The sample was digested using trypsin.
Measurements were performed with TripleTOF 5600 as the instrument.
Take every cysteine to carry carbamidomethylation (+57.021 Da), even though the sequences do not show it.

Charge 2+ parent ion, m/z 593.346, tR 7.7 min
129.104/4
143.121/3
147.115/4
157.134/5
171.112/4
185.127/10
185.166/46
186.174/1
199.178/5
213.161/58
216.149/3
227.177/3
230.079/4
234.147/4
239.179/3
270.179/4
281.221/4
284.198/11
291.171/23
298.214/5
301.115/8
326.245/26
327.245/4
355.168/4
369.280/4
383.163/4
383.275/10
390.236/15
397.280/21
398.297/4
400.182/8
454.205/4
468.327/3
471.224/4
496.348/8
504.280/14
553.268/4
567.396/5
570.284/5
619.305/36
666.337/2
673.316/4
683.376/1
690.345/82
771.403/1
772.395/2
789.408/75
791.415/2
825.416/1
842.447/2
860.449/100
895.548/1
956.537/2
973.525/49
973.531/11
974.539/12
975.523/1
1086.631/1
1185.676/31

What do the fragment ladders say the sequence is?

The precursor, m/z 593.346 with charge state 2+, has neutral mass 1184.677 Da.

y series | from C-terminus | start H2O + H+ (19.018):
y1 147.115: +128.097 = K
y2 234.147: +87.032 = S
y3 291.171: +57.024 = G
y4 390.236: +99.065 = V
y5 504.280: +114.044 = N
y6 619.305: +115.025 = D
y7 690.345: +71.040 = A
y8 789.408: +99.063 = V
y9 860.449: +71.041 = A
y10 973.531: +113.082 = L/I
y11 1086.631: +113.100 = L/I
Last y ion to MH+: 99.05 = V

b series read N-terminus first; origin at a proton (1.007):
b2 213.161: +212.154 = a gap that may be L/I + V (this step gives no order)
b3 326.245: +113.084 = L/I
b4 397.280: +71.035 = A
b5 496.348: +99.068 = V
b6 567.396: +71.048 = A

The peptide assignment is VLIAVADNVGSK, for which the calculated mass is 1184.676 Da. The steps do not tell L from I, so the letters chosen there are not shown by the ladders.

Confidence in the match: near certain, 99%
What each peak is:
129.104 → y1-18
147.115 → y1
157.134 → IA-28 internal
171.112 → AV internal
185.127 → IA internal
185.166 → a2
213.161 → b2
227.177 → LI internal
230.079 → DN internal
234.147 → y2
284.198 → IAV internal
291.171 → y3
298.214 → LIA internal
301.115 → ADN internal
326.245 → b3
390.236 → y4
397.280 → b4
400.182 → VADN internal
496.348 → b5
504.280 → y5
567.396 → b6
619.305 → y6
673.316 → y7-17
690.345 → y7
771.403 → y8-18
772.395 → y8-17
789.408 → y8
842.447 → y9-18
860.449 → y9
973.531 → y10
974.539 → y10 13C
1086.631 → y11